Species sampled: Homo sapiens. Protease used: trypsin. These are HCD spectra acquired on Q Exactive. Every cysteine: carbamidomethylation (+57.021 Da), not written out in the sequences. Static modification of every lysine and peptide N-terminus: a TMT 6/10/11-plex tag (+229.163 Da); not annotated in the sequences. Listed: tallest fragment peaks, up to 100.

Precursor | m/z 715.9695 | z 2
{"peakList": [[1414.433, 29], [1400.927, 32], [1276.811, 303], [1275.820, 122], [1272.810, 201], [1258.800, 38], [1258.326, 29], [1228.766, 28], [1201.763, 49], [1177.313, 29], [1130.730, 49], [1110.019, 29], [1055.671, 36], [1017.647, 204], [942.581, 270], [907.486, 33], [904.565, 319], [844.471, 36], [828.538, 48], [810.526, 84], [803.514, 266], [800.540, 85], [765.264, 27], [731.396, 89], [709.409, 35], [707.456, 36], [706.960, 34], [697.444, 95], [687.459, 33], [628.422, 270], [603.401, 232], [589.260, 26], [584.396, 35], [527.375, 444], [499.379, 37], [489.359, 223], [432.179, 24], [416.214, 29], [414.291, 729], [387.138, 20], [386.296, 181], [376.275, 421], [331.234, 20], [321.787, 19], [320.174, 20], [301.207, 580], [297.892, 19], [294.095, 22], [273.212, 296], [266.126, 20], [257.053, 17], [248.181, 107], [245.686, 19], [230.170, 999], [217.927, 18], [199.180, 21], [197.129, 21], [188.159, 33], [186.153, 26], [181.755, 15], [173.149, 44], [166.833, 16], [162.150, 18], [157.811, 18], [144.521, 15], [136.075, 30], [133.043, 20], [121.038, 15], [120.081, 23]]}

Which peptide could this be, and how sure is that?
  ALLTSLNLK [secure]

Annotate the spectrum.
376.275 [y1+]; 489.359 [y2+]; 603.401 [y3+]; 803.514 [y5+]; 904.565 [y6+]; 1017.647 [y7+]; 1130.730 [y8+]; 301.207 [b1+]; 414.291 [b2+]; 527.375 [b3+]; 628.422 [b4+]; 828.538 [b6+]; 942.581 [b7+]; 1055.671 [b8+]; 697.444 [b5-H2O+]; 810.526 [b6-H2O+]; 273.212 [a1+]; 386.296 [a2+]; 499.379 [a3+]; 800.540 [a6+]; 706.960 [precursor-H2O++]; 707.456 [precursor-NH3++]; 416.214 [int. TSLN]; 230.170 [cleaved tag]

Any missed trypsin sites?
Missed cleavages: none.